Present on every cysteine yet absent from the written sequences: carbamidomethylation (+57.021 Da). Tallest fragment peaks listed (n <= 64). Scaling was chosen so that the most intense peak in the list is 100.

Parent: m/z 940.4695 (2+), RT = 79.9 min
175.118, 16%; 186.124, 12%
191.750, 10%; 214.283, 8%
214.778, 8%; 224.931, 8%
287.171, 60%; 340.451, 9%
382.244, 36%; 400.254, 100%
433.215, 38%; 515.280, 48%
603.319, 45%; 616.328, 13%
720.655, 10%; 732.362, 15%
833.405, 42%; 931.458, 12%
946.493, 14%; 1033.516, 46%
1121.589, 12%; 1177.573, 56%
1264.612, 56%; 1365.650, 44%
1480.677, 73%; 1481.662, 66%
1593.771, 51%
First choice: TGKIDTSGSSITEGIGNSR (confidence 99%)
Mods: none
Measured neutral mass: 1878.924 Da
Stretches of unproven order: T1-K3, G8-S9, G14-I15, G16-S18
Fragment annotation: y1 at 175.118, internal-GK at 186.124, b3 at 287.171, b4-H2O at 382.244, b4 at 400.254, y4 at 433.215, b5 at 515.280, y6 at 603.319, b6 at 616.328, y7 at 732.362, y8 at 833.405, p-H2O++ at 931.458, y9 at 946.493, y10 at 1033.516, y12 at 1177.573, y13 at 1264.612, y14 at 1365.650, y15 at 1480.677, y16 at 1593.771

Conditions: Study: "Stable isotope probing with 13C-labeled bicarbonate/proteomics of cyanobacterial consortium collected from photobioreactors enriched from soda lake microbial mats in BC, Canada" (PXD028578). The sample material stems from Phormidium sp. OSCR. Conditions of this sample: material: cell pellet; treatment: 13C-bicarbonate (2% 13C); setting: stirred photobioreactor, 16:8 h light:dark. Protein digestion was performed with trypsin. Note that the data were acquired on Q Exactive with HCD fragmentation.